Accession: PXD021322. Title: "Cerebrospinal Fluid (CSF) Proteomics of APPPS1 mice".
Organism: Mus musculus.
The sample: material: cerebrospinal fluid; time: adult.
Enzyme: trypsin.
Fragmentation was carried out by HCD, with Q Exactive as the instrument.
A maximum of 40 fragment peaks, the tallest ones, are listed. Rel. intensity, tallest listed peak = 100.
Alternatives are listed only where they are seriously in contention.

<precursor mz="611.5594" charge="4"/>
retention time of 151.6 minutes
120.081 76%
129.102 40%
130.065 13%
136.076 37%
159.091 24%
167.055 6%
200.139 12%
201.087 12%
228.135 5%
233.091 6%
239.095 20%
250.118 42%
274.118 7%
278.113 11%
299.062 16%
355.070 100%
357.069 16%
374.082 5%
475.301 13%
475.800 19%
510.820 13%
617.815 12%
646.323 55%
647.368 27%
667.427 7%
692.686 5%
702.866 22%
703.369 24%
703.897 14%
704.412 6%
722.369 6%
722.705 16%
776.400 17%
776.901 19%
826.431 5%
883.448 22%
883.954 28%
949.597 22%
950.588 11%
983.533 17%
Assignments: 617.815 is y9++; 646.323 is y10++; 702.866 is y11++; 776.400 is y12++; 883.448 is y14++; 722.369 is y18+++; 278.113 is b2+; 250.118 is a2+; 120.081 is imm F; 136.076 is imm Y; 703.369 is y11++ M+1; 722.705 is y18+++ M+1; 776.901 is y12++ M+1; 883.954 is y14++ M+1
Proposed sequence: NYAEAKDVFLGTFLYEYSRR with an M+1 precursor
ID confidence: fairly high, 90%
Explained intensity: 47%
Protein match: Albumin (Alb, P07724)
Position in protein: 342-361
Residues the ladder does not order: N1-Y2, A3-K6, D7-V8, T12-R20